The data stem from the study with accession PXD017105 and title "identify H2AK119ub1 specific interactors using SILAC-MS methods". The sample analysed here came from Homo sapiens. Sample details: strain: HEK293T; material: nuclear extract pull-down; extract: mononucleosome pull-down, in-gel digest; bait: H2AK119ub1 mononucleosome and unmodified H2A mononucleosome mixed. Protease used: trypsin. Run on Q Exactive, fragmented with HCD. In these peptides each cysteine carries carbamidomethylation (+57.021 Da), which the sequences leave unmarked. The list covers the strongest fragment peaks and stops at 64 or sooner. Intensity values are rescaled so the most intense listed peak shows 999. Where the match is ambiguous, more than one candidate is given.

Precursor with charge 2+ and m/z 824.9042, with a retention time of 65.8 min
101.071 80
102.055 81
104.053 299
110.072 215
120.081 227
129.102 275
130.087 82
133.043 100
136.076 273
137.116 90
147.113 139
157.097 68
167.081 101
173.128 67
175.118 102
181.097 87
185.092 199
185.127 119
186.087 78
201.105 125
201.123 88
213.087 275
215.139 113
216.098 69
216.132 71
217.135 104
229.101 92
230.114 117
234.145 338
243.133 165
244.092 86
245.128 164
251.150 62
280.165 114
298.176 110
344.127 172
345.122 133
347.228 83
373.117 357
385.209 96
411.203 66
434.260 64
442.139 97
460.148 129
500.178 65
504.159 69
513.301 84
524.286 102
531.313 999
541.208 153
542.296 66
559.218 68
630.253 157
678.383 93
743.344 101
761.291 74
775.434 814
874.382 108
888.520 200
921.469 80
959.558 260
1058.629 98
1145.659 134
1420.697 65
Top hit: MPDCSVALPFPSISK
Estimated probability: 99%
Not ruled out: none close
Theoretical neutral mass: 1647.8001 Da | Error: -3.8 ppm | Share of listed intensity explained: 75% | Observed mass: 1647.794 Da | Stretches of unproven order: M1-P2
Ions assigned: 104.05 [immonium M]; 120.08 [immonium F]; 129.10 [y1-18]; 130.09 [y1-17]; 133.04 [immonium C(cam)]; 147.11 [y1]; 157.10 [internal-PS-28]; 167.08 [internal-PS-18]; 173.13 [internal-SI-28]; 185.09 [internal-PS]; 185.13 [internal-AL]; 201.11 [a2]; 201.12 [internal-SI]; 213.09 [internal-PD]; 216.13 [y2-18]; 217.14 [internal-PF-28]; 229.10 [b2]; 234.15 [y2]; 245.13 [internal-PF]; 280.17 [internal-PSI-18]; 298.18 [internal-PSI]; 344.13 [b3]; 347.23 [y3]; 373.12 [internal-PDC]; 385.21 [internal-PSIS]; 434.26 [y4]; 460.15 [internal-PDCS]; 504.16 [b4]; 513.30 [y5-18]; 531.31 [y5]; 542.30 [internal-PFPSI]; 559.22 [internal-PDCSV]; 630.25 [internal-PDCSVA]; 678.38 [y6]; 761.29 [b7]; 775.43 [y7]; 874.38 [b8]; 888.52 [y8]; 959.56 [y9]; 1058.63 [y10]; 1145.66 [y11]; 1420.70 [y13]